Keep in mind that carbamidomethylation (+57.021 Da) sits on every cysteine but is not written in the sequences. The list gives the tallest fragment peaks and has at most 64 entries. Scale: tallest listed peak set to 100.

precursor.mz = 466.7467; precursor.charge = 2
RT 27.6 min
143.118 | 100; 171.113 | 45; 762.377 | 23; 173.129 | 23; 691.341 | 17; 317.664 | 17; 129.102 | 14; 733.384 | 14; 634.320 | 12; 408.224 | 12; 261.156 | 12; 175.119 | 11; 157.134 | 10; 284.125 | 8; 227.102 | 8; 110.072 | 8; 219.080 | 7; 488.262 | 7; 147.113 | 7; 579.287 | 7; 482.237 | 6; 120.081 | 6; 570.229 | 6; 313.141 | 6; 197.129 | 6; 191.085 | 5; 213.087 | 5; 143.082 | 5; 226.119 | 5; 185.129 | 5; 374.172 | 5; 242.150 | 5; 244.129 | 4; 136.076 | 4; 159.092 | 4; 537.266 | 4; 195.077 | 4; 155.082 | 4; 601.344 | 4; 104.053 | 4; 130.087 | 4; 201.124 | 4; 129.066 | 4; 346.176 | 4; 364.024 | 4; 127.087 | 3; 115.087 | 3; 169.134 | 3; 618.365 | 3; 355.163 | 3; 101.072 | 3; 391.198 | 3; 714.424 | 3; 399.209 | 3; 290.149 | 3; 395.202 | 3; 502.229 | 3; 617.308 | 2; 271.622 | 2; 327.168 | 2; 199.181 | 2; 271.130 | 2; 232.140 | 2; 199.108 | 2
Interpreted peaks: int AG-CO 101.072, imm(F) 120.081, int GP-CO 127.087, int AG 129.066, y1-H2O 129.102, y1-NH3 130.087, a2 143.118, y1 147.113, int GP 155.082, int LA-CO 157.134, b2 171.113, int LA 185.129, int PE-CO 199.108, int AGP 226.119, int PE 227.102, b3 242.150, y2-NH3 244.129, y2 261.156, int GPE 284.125, y5++ 317.664, y6++ 346.176, int AGPE 355.163, int PEF 374.172, y3-NH3 391.198, y3 408.224, y4 537.266, y5 634.320, y6 691.341, y7 762.377
Candidates:
1. GLAGPEFNK, high, 99%
Chemical formula: C42H65N11O13
Calculated mass: 931.4763 Da
Precursor error: +2.7 ppm
Share of listed intensity explained: 66%
Organism: Chlamydomonas reinhardtii
Measured neutral mass: 931.479 Da

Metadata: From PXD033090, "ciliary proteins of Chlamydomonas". The sample is from Chlamydomonas reinhardtii. Sample details: strain: 21gr (CC-1690, mt+); genotype: wild type; material: cilia. Protease for the digest: trypsin. Setup: Q Exactive HF, HCD.